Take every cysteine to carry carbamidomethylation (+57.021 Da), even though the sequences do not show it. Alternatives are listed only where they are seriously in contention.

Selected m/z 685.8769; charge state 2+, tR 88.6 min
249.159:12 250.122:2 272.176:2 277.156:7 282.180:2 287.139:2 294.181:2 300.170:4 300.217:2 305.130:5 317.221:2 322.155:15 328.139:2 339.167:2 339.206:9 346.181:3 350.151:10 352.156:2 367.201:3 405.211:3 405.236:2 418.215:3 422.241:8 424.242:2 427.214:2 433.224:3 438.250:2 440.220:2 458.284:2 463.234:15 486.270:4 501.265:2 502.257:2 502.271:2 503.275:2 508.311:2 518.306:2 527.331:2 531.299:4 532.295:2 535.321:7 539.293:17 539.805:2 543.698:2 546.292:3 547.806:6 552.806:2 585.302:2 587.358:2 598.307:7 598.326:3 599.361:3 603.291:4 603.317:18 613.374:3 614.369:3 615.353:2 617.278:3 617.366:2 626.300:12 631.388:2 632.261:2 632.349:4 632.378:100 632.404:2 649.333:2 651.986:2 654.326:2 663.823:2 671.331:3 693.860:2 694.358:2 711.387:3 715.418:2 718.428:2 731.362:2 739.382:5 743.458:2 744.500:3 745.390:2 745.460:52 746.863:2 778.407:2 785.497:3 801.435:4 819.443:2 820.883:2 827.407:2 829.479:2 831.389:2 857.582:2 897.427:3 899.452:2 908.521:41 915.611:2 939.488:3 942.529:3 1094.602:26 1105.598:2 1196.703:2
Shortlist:
1. YLWYIPLQFK, probability 99%
Explained intensity: 66%
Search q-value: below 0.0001
Observed mass: 1369.739 Da
Residues the ladder does not order: Y1-L2, F9-K10
Annotated peaks: 249.159 (a2); 272.176 (internal LW-CO); 277.156 (b2); 294.181 (y2); 300.170 (internal LW); 322.155 (internal WY-CO); 339.206 (internal PLQ); 350.151 (internal WY); 405.211 (y3-NH3); 422.241 (y3); 463.234 (b3); 486.270 (internal PLQF); 535.321 (y4); 539.293 (y8-NH3++); 547.806 (y8++); 598.307 (a4); 615.353 (y5-NH3); 626.300 (b4); 632.378 (y5); 711.387 (a5); 739.382 (b5); 745.460 (y6); 908.521 (y7); 1094.602 (y8)

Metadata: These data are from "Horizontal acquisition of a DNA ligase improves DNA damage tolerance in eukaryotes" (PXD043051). Organism of origin: Adineta vaga. Recorded for this sample: material: whole animal soluble protein extract. The proteins were cleaved with trypsin. Note that the instrument was timsTOF Pro.